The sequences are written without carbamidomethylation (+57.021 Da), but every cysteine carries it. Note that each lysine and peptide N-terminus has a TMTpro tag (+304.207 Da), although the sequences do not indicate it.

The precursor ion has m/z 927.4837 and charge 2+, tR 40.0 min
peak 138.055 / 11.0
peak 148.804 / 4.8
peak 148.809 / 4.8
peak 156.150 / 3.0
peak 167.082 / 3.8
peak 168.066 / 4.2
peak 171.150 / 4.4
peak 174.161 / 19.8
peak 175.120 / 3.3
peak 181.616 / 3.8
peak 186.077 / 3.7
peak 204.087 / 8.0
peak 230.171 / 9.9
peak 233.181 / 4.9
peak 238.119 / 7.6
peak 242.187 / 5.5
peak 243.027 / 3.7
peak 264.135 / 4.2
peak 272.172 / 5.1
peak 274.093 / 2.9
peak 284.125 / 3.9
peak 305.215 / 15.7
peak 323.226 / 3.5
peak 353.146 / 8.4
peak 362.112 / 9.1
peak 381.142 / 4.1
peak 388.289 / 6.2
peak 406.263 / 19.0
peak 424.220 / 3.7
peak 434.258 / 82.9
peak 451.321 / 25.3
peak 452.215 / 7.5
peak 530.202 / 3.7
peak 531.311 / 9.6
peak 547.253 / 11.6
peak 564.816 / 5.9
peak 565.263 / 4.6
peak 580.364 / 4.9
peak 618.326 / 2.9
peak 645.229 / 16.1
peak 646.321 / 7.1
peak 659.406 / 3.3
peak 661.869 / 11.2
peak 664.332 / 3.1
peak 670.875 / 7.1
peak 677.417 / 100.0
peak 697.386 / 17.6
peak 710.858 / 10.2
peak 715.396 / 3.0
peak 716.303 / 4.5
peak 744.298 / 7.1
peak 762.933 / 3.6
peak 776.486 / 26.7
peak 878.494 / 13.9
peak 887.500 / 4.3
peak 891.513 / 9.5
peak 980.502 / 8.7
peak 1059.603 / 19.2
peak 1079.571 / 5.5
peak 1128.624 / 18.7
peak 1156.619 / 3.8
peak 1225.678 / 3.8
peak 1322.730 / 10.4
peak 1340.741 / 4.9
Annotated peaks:
y3: 677.42
b1: 434.26
y4: 776.49
y1: 451.32
y7: 1059.60
a1: 406.26
y8-H3PO4: 1128.62
b4-H3PO4: 697.39
int(PPS(+79.97)PAD): 645.23
tag ion: 305.22
precursor-H3PO4^2: 878.49
y10-H3PO4^2: 661.87
y10-H3PO4: 1322.73
y10^2: 710.86
b2: 531.31
y5: 891.51
int(PPS(+79.97)): 362.11
b7-H3PO4: 980.50
y8-H3PO4^2: 564.82
b8-H3PO4: 1079.57
y2: 580.36
int(PAD): 284.13
y9-H3PO4: 1225.68
int(PPS(+79.97)PA): 530.20
y3-H2O: 659.41
Shortlist:
* EPPS(+79.97)PADVPEK | very strong, 99%
Mods: phosphorylation on S4 | Precursor error: +3.2 ppm | Intensity explained: 67% | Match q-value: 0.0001 | Order not shown by the fragments: P3-S4, P5-A6

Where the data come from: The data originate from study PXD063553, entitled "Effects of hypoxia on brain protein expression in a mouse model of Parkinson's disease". This sample is of Mus musculus origin. Recorded for this sample: strain: C57BL/6J; material: substantia nigra; extract: phosphopeptide enrichment (Fe-NTA); method: TMTpro multiplex, Orbitrap LC-MS/MS; mixed conditions: alpha-synuclein monomer or preformed fibril injection, normoxia (21% oxygen) or hypoxia (11% oxygen). Peptides were produced with trypsin as the protease. Fragmentation | HCD.